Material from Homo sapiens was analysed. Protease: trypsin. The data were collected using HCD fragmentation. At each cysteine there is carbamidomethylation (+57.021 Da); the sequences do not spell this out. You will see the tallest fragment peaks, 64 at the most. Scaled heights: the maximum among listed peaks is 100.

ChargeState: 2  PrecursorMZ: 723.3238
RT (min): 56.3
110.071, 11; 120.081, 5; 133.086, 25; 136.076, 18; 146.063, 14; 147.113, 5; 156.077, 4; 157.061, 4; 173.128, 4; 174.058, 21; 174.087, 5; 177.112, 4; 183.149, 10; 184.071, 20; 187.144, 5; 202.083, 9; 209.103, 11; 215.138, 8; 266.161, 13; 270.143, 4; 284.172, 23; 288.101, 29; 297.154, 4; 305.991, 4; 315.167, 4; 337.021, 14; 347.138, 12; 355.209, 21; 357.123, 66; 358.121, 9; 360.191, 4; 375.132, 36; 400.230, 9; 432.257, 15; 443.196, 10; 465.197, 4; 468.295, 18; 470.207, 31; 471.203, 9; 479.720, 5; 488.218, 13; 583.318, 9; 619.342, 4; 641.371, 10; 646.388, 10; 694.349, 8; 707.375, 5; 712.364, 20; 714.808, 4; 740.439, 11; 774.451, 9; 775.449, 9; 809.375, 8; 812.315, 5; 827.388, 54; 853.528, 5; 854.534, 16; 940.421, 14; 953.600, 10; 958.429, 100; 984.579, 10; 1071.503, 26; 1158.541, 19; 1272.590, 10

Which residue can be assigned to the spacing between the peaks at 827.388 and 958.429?
It works out to 131.041, which fits methionine (M) (residue mass 131.040).

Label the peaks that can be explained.
147.11 = y(1), 284.17 = y(2), 355.21 = y(3), 468.30 = y(4), 583.32 = y(5), 712.36 = y(6), 827.39 = y(7), 958.43 = y(8), 479.72 = y(8)^2+, 1071.50 = y(9), 1158.54 = y(10), 1272.59 = y(11), 174.06 = b(1), 288.10 = b(2), 375.13 = b(3), 488.22 = b(4), 266.16 = y(2)-H2O, 694.35 = y(6)-H2O, 809.38 = y(7)-H2O, 940.42 = y(8)-H2O, 471.20 = y(8)-NH3^2+, 357.12 = b(3)-H2O, 470.21 = b(4)-H2O, 146.06 = a(1), 347.14 = a(3), 714.81 = parent-NH3^2+, 174.09 = int(NS-CO), 184.07 = int(NS-H2O), 202.08 = int(NS), 209.10 = int(AH), 297.15 = int(NSL-H2O), 315.17 = int(NSL), 110.07 = immonium H

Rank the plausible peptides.
(ac)-MNSLMDEDIAHK
Conf.: 0.99

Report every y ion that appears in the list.
y1, y2, y3, y4, y5, y6, y7, y8, y9, y10 and y11.

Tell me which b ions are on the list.
b1, b2, b3 and b4.

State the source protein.
Glutamate receptor ionotropic, delta-1 (GRID1, Q9ULK0), residues 880 to 891.

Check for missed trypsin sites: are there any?
Count: 0.